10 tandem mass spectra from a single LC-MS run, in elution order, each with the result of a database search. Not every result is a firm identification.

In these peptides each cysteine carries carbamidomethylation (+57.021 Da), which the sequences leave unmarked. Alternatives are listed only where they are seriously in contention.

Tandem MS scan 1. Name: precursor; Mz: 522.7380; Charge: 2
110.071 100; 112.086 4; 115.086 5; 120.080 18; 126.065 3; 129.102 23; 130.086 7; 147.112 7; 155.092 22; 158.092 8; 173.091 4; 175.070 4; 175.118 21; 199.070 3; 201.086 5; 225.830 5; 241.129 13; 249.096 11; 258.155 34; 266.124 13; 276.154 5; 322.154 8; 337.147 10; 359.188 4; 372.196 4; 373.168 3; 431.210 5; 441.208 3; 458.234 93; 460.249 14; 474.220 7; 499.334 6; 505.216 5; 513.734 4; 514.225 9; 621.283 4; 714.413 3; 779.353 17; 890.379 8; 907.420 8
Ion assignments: 110.071 (Imm-H); 129.102 (y1-18); 120.080 (Imm-F); 779.353 (y7); 266.124 (b2); 249.096 (b2-17); 514.225 (parent-17^2+); 890.379 (y8-17); 907.420 (y8); 130.086 (y1-17); 147.112 (y1); 474.220 (y4); 276.154 (y2); 513.734 (parent-18^2+); 621.283 (y5); 373.168 (y3); 199.070 (internal-TD[-18.0106])
Likeliest peptide: HQGTFTD[-18.0106]EK
Assignment confidence: 0.70
Other possibilities: HQGTFT[-18.0106]DEK (0.15)

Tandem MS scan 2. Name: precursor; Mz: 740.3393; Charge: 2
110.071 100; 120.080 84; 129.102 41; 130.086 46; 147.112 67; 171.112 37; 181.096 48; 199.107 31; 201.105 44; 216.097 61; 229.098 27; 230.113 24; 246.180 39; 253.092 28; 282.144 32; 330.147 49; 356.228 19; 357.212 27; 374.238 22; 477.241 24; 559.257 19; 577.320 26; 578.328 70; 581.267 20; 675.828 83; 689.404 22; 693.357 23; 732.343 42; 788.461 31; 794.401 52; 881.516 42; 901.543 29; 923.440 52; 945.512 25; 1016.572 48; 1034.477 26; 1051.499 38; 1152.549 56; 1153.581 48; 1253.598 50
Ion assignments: 120.080 (Imm-F); 578.328 (y5); 147.112 (y1); 1152.549 (y10); 923.440 (y8); 794.401 (y7); 181.096 (b2-64); 130.086 (y1-17); 129.102 (y1-18); 246.180 (y2); 1051.499 (y9); 282.144 (internal-PT[-18.0106]T); 357.212 (y3-17); 1034.477 (y9-17); 693.357 (y6); 374.238 (y3); 356.228 (y3-18)
Likeliest peptide: M[+15.9949]PT[-18.0106]TQETDGFQVK
Assignment confidence: 0.35

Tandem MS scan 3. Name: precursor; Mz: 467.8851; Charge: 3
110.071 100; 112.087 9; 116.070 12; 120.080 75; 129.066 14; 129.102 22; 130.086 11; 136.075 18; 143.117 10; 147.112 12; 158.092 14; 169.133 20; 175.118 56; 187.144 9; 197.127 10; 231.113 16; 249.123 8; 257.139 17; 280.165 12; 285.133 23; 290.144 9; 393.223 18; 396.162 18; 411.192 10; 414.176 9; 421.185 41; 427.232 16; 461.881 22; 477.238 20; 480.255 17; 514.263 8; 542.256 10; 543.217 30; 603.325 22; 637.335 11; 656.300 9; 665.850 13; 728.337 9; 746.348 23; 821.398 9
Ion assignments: 110.071 (Imm-H); 120.080 (Imm-F); 175.118 (y1); 421.185 (y3); 543.217 (b4); 285.133 (b2); 746.348 (y6); 461.881 (parent-18^3+); 169.133 (internal-T[-18.0106]I-28); 396.162 (b3-18); 257.139 (a2); 158.092 (y1-17); 197.127 (internal-T[-18.0106]I); 414.176 (b3); 656.300 (b5); 290.144 (y2); 728.337 (y6-18); 112.087 (Imm-R-17)
Likeliest peptide: HFEELET[-18.0106]IMDR
Assignment confidence: 0.60
Other possibilities: HFEELE[-18.0106]TIMDR (0.30)

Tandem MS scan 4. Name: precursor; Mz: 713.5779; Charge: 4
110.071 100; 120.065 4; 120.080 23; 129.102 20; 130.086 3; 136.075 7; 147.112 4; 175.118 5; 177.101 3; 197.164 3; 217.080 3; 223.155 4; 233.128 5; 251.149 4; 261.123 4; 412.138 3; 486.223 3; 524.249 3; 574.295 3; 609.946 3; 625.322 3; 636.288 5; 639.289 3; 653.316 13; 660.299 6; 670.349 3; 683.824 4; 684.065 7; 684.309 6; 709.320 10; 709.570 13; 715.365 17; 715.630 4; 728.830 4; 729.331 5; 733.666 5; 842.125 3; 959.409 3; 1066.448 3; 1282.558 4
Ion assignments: 110.071 (Imm-H); 120.080 (Imm-F); 653.316 (b5); 709.570 (parent-17^4+ M+1); 709.320 (parent-17^4+); 136.075 (Imm-Y); 660.299 (b10^2+); 636.288 (b5-17); 733.666 (y18^3+); 729.331 (b11^2+ M+1); 233.128 (internal-PY-28); 120.065 (y1); 251.149 (internal-HI); 1282.558 (y11); 728.830 (b11^2+); 261.123 (internal-PY); 223.155 (internal-HI-28); 217.080 (internal-ES); 574.295 (y5); 486.223 (b11^3+); 625.322 (a5); 609.946 (b14^3+); 412.138 (internal-CNH)
Likeliest peptide: KICNHPYMFQHIEESFSEHLGFT
Assignment confidence: 0.90

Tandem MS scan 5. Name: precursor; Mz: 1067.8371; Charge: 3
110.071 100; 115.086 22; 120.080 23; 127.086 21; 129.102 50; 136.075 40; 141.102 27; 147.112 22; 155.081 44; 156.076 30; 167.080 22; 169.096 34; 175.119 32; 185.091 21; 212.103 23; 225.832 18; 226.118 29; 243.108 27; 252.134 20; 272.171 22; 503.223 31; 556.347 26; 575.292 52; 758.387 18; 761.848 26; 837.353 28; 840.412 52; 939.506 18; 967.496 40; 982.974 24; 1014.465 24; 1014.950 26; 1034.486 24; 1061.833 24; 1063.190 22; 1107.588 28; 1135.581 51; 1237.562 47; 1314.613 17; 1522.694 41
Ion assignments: 110.071 (Imm-H); 840.412 (b16^2+); 575.292 (b5); 1135.581 (b11); 1237.562 (y11); 155.081 (internal-PG); 1522.694 (y14); 136.075 (Imm-Y); 967.496 (b9); 169.096 (internal-AP); 503.223 (y4); 156.076 (y1); 1107.588 (a11); 837.353 (y7); 141.102 (internal-AP-28); 243.108 (y2); 761.848 (y14^2+); 982.974 (b19^2+); 1061.833 (parent-18^3+); 120.080 (Imm-F); 212.103 (internal-NP); 167.080 (internal-PS-18); 127.086 (internal-PG-28); 185.091 (internal-PS); 758.387 (b15-17^2+); 939.506 (a9)
Likeliest peptide: RPSYAPPPTPAPATQM[+15.9949]PSTPGFVGYNPYSH
Assignment confidence: 0.90

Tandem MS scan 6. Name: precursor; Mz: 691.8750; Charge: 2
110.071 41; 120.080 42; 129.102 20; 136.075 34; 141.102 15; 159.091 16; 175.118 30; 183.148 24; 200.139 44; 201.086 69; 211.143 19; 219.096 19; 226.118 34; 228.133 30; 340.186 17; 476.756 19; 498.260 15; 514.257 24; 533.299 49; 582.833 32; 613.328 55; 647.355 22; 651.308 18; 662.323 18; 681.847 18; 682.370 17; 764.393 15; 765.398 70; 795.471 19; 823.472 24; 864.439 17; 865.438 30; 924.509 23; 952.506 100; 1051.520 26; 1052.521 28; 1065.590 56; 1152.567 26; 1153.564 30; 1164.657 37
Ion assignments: 952.506 (b8); 201.086 (y2-18); 1065.590 (b9); 613.328 (b5); 533.299 (b9^2+); 1164.657 (b10); 582.833 (b10^2+); 183.148 (internal-PL-28); 514.257 (b4); 924.509 (a8); 647.355 (b11^2+); 476.756 (b8^2+); 211.143 (internal-PL); 219.096 (y2); 340.186 (internal-PLE)
Likeliest peptide: VREEVPLELVEA
Assignment confidence: 0.99

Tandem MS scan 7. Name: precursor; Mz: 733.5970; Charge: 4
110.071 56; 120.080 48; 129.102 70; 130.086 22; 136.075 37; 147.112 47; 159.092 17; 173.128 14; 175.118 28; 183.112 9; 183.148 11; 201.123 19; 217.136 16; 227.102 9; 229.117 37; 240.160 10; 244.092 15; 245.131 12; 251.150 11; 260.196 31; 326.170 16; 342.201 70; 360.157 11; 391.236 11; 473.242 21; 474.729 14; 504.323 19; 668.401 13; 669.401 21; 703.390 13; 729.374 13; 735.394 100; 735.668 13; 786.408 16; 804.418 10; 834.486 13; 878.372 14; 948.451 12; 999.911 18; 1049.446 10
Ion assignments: 129.102 (y1-18); 110.071 (Imm-H); 120.080 (Imm-F); 147.112 (y1); 130.086 (y1-17); 999.911 (y16^2+); 159.092 (Imm-W); 878.372 (y14^2+); 834.486 (b8); 703.390 (b7-18); 251.150 (b2); 1049.446 (y17^2+)
Likeliest peptide: IHVGNISLVDQFEWDMSEKENSPEK
Assignment confidence: 0.60

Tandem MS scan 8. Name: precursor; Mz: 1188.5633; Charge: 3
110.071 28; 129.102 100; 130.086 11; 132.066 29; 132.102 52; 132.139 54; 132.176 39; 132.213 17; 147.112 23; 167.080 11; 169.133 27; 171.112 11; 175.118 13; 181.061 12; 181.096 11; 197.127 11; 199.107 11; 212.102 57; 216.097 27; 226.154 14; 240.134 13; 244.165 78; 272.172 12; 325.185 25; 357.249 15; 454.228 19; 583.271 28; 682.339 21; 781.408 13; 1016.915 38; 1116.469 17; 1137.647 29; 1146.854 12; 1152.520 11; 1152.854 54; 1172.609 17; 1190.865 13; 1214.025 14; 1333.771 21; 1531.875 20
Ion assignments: none made
Likeliest peptide: unassigned

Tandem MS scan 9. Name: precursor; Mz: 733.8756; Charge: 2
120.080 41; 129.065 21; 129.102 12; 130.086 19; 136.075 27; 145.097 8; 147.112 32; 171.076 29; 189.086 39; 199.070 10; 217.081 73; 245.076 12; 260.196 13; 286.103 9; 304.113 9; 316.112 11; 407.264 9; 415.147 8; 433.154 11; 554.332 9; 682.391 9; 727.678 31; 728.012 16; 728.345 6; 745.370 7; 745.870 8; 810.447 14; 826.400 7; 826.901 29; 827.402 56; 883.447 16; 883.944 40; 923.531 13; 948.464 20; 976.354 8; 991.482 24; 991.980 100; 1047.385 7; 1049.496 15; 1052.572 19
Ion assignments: 217.081 (a2); 120.080 (Imm-F); 147.112 (y1); 1052.572 (y8); 130.086 (y1-17); 810.447 (y6); 260.196 (y2); 923.531 (y7); 129.102 (y1-18); 245.076 (b2); 316.112 (b3); 407.264 (y3); 682.391 (y5); 554.332 (y4)
Likeliest peptide: EDAVELQQFFIK
Assignment confidence: 0.99

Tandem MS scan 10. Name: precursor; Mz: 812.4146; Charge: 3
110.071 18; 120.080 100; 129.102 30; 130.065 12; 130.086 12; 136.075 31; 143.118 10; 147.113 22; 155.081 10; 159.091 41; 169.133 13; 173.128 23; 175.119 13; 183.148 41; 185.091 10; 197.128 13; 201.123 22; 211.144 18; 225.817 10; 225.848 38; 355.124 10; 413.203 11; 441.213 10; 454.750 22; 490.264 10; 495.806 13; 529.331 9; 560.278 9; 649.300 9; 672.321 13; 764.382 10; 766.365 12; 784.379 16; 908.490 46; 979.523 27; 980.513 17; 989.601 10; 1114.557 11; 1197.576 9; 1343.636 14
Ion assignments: 120.080 (Imm-F); 908.490 (y8); 136.075 (Imm-Y); 129.102 (y1-18); 979.523 (y9); 173.128 (internal-VT-28); 201.123 (internal-VT); 454.750 (y8^2+); 147.113 (y1); 784.379 (b7); 1343.636 (b12); 197.128 (internal-PV); 169.133 (internal-PV-28); 766.365 (b7-18); 130.086 (y1-17); 413.203 (internal-PVTD); 490.264 (y9^2+); 155.081 (internal-PG); 185.091 (b2); 649.300 (internal-PGYSMI)
Likeliest peptide: PSAFFSFPVTDFIAPGYSMIIK
Assignment confidence: 0.90

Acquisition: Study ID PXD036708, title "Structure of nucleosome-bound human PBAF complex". Species of origin: Homo sapiens. Proteolysis: trypsin. Fragmentation was carried out by HCD, with Q Exactive as the instrument.